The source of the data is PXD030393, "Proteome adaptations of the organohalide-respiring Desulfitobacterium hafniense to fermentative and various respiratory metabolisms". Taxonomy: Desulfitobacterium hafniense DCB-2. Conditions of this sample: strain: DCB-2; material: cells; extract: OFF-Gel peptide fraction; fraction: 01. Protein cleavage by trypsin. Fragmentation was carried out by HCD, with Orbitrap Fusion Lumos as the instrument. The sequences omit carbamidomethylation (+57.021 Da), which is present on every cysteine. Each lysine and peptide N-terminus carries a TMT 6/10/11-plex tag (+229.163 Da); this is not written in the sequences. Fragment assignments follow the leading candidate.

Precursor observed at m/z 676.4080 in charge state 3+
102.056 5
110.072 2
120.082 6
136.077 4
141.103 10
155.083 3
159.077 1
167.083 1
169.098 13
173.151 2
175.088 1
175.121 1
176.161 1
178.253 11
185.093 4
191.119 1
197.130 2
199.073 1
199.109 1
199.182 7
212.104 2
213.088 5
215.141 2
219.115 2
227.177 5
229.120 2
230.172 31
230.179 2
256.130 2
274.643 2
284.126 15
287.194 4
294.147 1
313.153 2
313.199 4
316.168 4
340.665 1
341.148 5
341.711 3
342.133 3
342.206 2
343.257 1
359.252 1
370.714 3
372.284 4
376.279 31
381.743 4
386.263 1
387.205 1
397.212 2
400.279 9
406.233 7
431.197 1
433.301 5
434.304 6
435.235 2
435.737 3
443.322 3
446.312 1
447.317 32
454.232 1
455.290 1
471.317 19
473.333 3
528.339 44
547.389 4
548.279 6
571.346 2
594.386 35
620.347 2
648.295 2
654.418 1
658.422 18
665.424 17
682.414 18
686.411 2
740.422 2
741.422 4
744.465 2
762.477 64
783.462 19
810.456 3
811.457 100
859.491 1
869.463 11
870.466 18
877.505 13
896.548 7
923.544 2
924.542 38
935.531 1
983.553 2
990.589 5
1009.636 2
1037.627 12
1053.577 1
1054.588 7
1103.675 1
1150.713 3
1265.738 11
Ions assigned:
imm E: 102.056
imm F: 120.082
int PA-CO: 141.103
int GP: 155.083
int PA: 169.098
int DP-CO: 185.093
int AF-CO: 191.119
int IL-CO: 199.182
int GPG: 212.104
int DP: 213.088
int AF: 219.115
int IL: 227.177
int LD: 229.120
tag ion: 230.172
int PGE: 284.126
b1: 287.194
int PAF: 316.168
int GPGE: 341.148
int LLD: 342.206
y1-NH3: 359.252
a2: 372.284
y1: 376.279
y5(2+): 381.743
int PAFA: 387.205
int PGEI: 397.212
b2: 400.279
int DPAF: 431.197
a3: 443.322
y2: 447.317
int ILLD: 455.290
b3: 471.317
b4: 528.339
y3: 594.386
a6: 654.418
y4: 665.424
b6: 682.414
y5: 762.477
a7: 783.462
b7: 811.457
y6-H2O: 859.491
y6: 877.505
a8: 896.548
b8: 924.542
y7: 990.589
a9: 1009.636
b9: 1037.627
y8: 1103.675
b10: 1150.713
b11: 1265.738
First choice: GLAGPGEILLDPAFAK - 99%
Molecular formula: C89[13C]8H157N19[15N]2O25
Calculated monoisotopic mass: 2026.1869 Da
Mass error: +7.5 ppm
Explained intensity: 78%
Bond coverage: 14 of 15
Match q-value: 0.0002
Protein: ABC3 transporter permease C-terminal domain-containing protein (Dhaf_1694, B8FPS6)
Taxon: Desulfitobacterium hafniense
Measured neutral mass: 2026.202 Da